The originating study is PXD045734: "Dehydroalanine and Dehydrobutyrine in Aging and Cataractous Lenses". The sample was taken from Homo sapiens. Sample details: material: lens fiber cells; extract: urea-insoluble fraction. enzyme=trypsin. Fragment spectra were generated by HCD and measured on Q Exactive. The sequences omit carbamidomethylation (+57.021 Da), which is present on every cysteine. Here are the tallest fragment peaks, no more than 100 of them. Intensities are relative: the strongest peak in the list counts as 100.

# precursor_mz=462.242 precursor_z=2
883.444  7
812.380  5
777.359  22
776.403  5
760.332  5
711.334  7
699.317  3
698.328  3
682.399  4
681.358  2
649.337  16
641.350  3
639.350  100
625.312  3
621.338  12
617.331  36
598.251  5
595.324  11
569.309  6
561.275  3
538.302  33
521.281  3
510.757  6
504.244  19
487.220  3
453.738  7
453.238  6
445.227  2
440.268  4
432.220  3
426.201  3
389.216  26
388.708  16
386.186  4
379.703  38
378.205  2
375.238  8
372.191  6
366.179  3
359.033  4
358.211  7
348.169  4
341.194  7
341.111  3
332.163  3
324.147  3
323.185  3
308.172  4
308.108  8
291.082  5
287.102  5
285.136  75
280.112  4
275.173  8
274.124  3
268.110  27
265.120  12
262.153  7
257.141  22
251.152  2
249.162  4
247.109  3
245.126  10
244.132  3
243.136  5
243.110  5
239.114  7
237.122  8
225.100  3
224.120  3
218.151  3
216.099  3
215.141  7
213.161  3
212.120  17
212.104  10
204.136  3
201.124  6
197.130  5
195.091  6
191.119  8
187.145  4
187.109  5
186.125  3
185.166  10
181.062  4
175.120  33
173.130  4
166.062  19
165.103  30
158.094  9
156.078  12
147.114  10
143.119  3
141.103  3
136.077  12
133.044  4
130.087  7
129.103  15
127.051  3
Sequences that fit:
  FHTYLSR - very high
Mods: none | Formula: C43H62N12O11 | Calculated monoisotopic mass: 922.4661 Da | Matched intensity: 45% | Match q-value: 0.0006 | Protein match: Gamma-crystallin S (CRYGS, P22914) | Position in protein: 30-36 | Species: Homo sapiens
Annotated peaks: 136.077 is Y immonium | 158.094 is y1-NH3 | 173.130 is int(LS-CO) | 175.120 is y1 | 201.124 is int(LS) | 239.114 is int(HT) | 245.126 is y2-NH3 | 247.109 is int(TY-H2O) | 257.141 is a2 | 262.153 is y2 | 265.120 is int(TY) | 285.136 is b2 | 358.211 is y3-NH3 | 366.179 is b6-H2O^2 | 375.238 is y3 | 378.205 is int(TYL) | 379.703 is y6-H2O^2 | 386.186 is b3 | 388.708 is y6^2 | 453.238 is prec-H2O^2 | 521.281 is y4-NH3 | 538.302 is y4 | 621.338 is y5-H2O | 639.350 is y5 | 776.403 is y6